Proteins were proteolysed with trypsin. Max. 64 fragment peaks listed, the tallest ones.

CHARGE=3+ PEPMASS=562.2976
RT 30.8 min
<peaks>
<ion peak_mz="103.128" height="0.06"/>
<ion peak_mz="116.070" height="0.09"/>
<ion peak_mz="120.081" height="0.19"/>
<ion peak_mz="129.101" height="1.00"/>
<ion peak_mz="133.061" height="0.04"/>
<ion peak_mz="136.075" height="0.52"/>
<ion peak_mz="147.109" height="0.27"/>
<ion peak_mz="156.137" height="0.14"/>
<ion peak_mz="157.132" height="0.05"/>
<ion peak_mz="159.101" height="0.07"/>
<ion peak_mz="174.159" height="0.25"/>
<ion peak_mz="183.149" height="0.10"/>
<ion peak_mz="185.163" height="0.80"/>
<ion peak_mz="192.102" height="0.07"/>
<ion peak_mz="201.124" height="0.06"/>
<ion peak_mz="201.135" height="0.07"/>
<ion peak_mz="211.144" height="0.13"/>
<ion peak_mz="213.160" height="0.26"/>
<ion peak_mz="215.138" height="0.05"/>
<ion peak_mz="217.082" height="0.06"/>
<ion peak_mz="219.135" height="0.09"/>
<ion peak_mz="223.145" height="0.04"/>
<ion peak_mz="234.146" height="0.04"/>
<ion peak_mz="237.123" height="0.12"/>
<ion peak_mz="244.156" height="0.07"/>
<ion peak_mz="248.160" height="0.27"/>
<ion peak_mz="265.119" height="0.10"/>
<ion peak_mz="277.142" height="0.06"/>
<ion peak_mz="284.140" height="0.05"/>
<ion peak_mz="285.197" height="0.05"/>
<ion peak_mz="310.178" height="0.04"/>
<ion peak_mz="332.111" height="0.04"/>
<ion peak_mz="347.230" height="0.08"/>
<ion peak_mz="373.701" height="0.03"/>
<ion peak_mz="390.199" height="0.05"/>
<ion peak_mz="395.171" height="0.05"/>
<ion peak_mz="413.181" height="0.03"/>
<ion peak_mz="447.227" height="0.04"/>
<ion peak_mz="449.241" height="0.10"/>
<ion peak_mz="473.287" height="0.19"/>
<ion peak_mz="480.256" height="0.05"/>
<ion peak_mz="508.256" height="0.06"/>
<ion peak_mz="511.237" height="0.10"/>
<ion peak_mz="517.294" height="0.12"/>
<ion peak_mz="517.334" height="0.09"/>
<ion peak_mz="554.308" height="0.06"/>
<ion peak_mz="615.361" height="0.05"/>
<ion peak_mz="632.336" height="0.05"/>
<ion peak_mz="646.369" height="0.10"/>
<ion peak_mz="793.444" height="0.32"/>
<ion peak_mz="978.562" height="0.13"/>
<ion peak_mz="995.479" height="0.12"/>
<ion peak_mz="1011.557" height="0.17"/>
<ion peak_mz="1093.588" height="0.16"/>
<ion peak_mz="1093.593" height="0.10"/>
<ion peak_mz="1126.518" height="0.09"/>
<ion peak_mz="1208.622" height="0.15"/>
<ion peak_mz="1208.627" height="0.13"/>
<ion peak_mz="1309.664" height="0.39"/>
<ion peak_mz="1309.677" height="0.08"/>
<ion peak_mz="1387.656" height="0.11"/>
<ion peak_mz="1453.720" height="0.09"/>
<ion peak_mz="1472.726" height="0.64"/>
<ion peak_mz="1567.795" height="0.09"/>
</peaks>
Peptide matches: {"VLYTDDGKFEGIVTK": "99%"}
Modified residues: none; Calculated monoisotopic mass: 1683.8720 Da; Error: -0.6 ppm; Cleavages seen: 9 of 14; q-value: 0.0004; Neutral mass: 1683.871 Da; Order not fixed by the main ion series: V1-L2, G7-K8, F9-E10, G11-I12, T14-K15
Annotation: 129.101 y1-H2O, 185.163 a2, 1472.726 y13, 136.075 Imm-Y, 1309.664 y12, 793.444 y7, 248.160 y2, 213.160 b2, 120.081 Imm-F, 1093.588 y10, 1208.622 y11, 978.562 y9, 237.123 int YT-CO, 265.119 int YT, 517.334 y5, 1567.795 y14-H2O, 116.070 y2-NH3++, 347.230 y3, 201.124 int VT, 217.082 int TD, 447.227 int FEGI, 332.111 int TDD